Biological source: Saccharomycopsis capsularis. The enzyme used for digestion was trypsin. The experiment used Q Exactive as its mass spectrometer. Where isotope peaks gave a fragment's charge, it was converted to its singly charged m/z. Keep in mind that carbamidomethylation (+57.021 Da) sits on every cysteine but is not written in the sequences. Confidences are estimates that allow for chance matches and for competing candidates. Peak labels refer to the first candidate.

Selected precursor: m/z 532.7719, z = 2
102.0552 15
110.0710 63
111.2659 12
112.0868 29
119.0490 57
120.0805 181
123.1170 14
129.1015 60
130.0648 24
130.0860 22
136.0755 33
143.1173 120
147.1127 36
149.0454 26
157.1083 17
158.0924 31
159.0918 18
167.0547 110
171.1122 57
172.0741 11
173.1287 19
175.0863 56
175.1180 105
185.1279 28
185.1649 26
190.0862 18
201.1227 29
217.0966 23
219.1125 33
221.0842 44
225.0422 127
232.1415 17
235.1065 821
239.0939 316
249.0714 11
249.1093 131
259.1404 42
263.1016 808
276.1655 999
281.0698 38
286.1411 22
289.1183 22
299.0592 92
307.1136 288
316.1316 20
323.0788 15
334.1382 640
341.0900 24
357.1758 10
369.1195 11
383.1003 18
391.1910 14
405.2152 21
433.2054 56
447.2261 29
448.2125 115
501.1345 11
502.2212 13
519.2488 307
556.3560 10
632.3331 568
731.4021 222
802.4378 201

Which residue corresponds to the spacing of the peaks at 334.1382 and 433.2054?
A gap of 99.0672 fits valine (V), residue mass 99.0684.

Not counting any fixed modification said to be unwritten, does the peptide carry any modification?
No, there is none to report.

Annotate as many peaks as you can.
* 175.1180 = y1 +R
* 276.1655 = y2 +T
* 391.1910 = y3 +D
* 448.2125 = y4 +G
* 519.2488 = y5 +A
* 632.3331 = y6 +L
* 731.4021 = y7 +V
* 802.4378 = y8 +A
* 263.1016 = b2 +DF
* 334.1382 = b3 +A
* 433.2054 = b4 +V
* 157.1083 = y1-H2O
* 158.0924 = y1-NH3
* 259.1404 = y2-NH3
* 502.2212 = y5-NH3
* 316.1316 = b3-H2O
* 235.1065 = a2
* 143.1173 = internal AV-CO
* 171.1122 = internal AV
* 185.1279 = internal LA
* 219.1125 = internal FA
* 357.1758 = internal LAGD
* 112.0868 = immonium R-NH3
* 120.0805 = immonium F

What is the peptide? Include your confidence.
DFAVLAGDTR
Posterior probability: 0.99
Also possible: none found

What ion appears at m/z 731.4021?
The ion at m/z 731.4021 is y7, corresponding to the last 7 residues (VLAGDTR), charge 1+.